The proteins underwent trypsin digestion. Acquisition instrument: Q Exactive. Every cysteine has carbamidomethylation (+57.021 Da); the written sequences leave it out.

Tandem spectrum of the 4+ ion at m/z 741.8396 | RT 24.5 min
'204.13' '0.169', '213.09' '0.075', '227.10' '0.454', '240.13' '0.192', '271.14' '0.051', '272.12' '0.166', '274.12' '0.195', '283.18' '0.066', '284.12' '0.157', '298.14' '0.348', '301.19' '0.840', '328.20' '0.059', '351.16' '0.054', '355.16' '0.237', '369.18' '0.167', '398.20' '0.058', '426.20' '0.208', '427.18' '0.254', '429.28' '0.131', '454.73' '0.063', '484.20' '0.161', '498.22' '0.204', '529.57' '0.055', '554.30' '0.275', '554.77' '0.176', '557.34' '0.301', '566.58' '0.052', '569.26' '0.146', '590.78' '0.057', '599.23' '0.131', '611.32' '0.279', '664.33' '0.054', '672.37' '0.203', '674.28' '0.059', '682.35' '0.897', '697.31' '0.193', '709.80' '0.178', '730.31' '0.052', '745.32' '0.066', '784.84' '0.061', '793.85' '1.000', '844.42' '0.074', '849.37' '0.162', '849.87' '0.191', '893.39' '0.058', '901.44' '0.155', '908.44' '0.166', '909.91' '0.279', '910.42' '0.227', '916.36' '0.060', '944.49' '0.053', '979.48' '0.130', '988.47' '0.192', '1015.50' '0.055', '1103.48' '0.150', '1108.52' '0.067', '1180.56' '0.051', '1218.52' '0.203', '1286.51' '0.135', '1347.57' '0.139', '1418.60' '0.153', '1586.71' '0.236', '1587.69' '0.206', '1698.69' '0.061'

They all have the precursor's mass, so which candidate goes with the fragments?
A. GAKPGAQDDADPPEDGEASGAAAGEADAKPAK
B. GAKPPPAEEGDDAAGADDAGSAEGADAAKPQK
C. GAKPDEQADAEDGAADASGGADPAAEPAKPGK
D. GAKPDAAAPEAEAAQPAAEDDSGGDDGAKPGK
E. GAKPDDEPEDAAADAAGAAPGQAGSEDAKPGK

Candidate D. Matched b and y ions: 0 for A, 0 for B, 3 for C, 26 for D and 3 for E.

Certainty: very strong, 99%
Fragment annotation:
204.13: y2
301.19: y3
429.28: y4
557.34: y6
672.37: y7
844.42: y9
901.44: y10
988.47: y11
1103.48: y12
1218.52: y13
1347.57: y14
674.28: y14^2
1418.60: y15
709.80: y15^2
745.32: y16^2
1586.71: y17
793.85: y17^2
529.57: y17^3
893.39: y19^2
611.32: b7
682.35: b8
908.44: b10
454.73: b10^2
979.48: b11
1108.52: b12
554.77: b12^2
283.18: y3-18
784.84: y17-18^2
849.37: y18-17^2
240.13: b3-17
664.33: b8-18
213.09: int. PD
227.10: int. PE
271.14: int. AAQ
272.12: int. AEA
284.12: int. PDA
298.14: int. APE
355.16: int. PDAA
369.18: int. AAPE
426.20: int. PDAAA
427.18: int. PEAE
484.20: int. PAAED
498.22: int. PEAEA
569.26: int. PEAEAA
599.23: int. PAAEDD
849.87: y18-17^2 isotope